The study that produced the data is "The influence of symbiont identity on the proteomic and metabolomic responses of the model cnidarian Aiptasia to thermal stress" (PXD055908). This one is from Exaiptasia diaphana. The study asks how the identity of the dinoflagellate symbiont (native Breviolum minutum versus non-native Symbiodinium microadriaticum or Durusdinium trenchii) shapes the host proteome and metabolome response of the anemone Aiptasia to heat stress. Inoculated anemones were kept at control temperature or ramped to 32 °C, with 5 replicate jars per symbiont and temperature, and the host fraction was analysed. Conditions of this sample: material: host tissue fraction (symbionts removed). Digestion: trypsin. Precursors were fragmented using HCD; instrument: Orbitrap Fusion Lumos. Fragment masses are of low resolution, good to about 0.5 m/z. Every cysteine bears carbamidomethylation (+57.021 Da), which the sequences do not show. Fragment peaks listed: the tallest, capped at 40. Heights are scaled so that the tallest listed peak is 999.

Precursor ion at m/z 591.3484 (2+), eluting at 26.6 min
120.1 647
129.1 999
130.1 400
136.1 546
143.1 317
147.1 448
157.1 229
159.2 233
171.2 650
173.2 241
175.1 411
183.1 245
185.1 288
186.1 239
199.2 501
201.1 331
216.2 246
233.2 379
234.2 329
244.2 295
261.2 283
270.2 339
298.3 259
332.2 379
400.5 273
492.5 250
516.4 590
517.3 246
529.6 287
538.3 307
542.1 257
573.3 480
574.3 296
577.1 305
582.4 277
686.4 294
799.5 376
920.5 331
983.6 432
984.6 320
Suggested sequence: VVAILLHSDSK (confidence 0.99)
Monoisotopic mass: 1180.6816 Da; Share of listed intensity explained: 42%; Bond coverage: 7 of 10; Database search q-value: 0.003; Residues whose order the peaks leave open: H7-S10
Explained peaks: y1-H2O (129.1); y1 (147.1); a2 (171.2); b2 (199.2); y2-H2O (216.2); b3 (270.2); y7++ (400.5); y9++ (492.5); y10++ (542.1); y5 (573.3); p-H2O++ (582.4); y6 (686.4); y7 (799.5); y9 (983.6); y9 isotope (984.6)